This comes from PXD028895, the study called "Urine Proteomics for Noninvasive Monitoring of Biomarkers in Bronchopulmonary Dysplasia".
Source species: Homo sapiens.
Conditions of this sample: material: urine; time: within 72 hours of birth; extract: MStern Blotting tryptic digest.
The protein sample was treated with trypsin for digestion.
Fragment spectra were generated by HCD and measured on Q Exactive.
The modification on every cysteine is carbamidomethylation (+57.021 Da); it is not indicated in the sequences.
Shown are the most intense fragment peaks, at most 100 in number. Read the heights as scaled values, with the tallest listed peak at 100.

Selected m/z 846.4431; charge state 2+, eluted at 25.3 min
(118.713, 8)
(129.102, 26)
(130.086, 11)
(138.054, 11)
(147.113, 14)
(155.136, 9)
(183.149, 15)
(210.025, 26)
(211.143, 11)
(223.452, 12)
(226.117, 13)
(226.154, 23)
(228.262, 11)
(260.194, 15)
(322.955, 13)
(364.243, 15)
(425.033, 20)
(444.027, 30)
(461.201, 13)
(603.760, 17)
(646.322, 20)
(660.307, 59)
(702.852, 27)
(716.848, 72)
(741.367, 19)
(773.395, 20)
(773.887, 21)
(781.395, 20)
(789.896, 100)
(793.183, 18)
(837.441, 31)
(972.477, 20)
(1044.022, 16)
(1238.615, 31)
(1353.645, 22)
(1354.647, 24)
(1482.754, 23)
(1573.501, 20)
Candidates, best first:
#1 LPKDEGTCRDFILK (0.99)
Molecular formula: C74H122N20O23S
Precursor error: +0.2 ppm
Protein: Collagen alpha-3(VI) chain (COL6A3, P12111)
Position in protein: 3114-3127
Ion assignments:
129.102: y1-H2O
130.086: y1-NH3
147.113: y1
183.149: a2
211.143: b2
226.154: internal-PK
260.194: y2
660.307: b11²⁺
716.848: b12²⁺
741.367: b7
773.395: b13²⁺
781.395: y13-NH3²⁺
789.896: y13²⁺
837.441: p-H2O²⁺
1238.615: y10
1353.645: y11
1354.647: y11+i